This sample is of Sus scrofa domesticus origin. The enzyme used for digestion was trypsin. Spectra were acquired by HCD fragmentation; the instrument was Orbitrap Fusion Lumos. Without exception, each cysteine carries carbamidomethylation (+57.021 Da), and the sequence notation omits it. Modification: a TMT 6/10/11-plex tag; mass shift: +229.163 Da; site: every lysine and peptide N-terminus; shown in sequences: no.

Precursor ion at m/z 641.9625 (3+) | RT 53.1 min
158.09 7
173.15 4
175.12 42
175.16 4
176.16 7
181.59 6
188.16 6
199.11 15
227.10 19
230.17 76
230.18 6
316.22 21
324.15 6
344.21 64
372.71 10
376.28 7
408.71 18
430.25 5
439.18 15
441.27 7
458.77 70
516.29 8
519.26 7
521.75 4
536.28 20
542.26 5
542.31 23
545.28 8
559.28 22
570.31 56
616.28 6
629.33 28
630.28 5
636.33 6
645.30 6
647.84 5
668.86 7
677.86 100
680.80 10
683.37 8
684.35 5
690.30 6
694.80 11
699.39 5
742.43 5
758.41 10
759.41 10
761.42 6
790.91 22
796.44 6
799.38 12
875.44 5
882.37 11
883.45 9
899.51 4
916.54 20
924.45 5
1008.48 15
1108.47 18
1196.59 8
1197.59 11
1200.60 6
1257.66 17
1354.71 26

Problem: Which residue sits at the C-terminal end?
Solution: The residue is arginine (R).

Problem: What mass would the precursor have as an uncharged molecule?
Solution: 1922.866 Da = 3 × (m/z − 1.00728).

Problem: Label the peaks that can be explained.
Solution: 175.12 [y1], 536.28 [y4], 882.37 [y7], 1108.47 [y9], 690.30 [y11^2], 430.25 [b2], 545.28 [b3], 408.71 [b5^2], 521.75 [b7^2], 630.28 [b9^2], 694.80 [b10^2], 158.09 [y1-NH3], 519.26 [y4-NH3], 684.35 [b4-NH3], 799.38 [b5-NH3], 230.17 [whole tag]

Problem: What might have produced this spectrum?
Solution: AEDRDPEGCEPYTR
ID confidence: 99%
Runners-up: -
Probable second peptide in the scan: NPEPPEDKPASER/3 at m/z 642.01, with 441.27 [b2], 559.28 [y5], 570.31 [b3], 916.54 [y6], 1008.48 [b7], 1257.66 [y9], 1354.71 [y10]